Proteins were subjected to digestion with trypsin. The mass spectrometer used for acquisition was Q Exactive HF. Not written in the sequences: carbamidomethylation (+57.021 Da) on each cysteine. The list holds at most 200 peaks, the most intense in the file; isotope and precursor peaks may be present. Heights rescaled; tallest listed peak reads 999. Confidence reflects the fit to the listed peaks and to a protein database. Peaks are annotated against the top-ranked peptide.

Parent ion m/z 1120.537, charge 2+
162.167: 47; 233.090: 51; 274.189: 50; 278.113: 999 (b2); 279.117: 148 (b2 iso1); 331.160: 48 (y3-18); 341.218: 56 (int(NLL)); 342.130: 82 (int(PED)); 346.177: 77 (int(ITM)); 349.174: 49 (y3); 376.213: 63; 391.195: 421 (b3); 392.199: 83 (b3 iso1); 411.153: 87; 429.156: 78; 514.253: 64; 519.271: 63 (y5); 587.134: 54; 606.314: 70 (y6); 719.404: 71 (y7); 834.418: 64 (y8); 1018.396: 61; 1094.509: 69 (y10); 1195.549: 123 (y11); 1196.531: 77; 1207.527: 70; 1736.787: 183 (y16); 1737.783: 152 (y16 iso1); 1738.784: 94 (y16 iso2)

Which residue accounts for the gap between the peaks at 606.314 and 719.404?
Observed difference: 113.090. Matching residue: leucine or isoleucine (L/I). Residue mass: 113.084.

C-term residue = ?
Lysine, symbol K.

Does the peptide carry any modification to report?
None to report.

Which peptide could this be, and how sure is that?
YNLLPEDSITMEDLSGLSDK
Confidence in the match: 99%

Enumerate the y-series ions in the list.
y3, y5, y6, y7, y8, y10, y11 and y16.

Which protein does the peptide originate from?
Protein translocase subunit SecA (secA, Q04J70, Streptococcus pneumoniae), residues 661 to 680.

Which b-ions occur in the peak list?
b2 and b3.

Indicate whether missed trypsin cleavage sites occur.
No.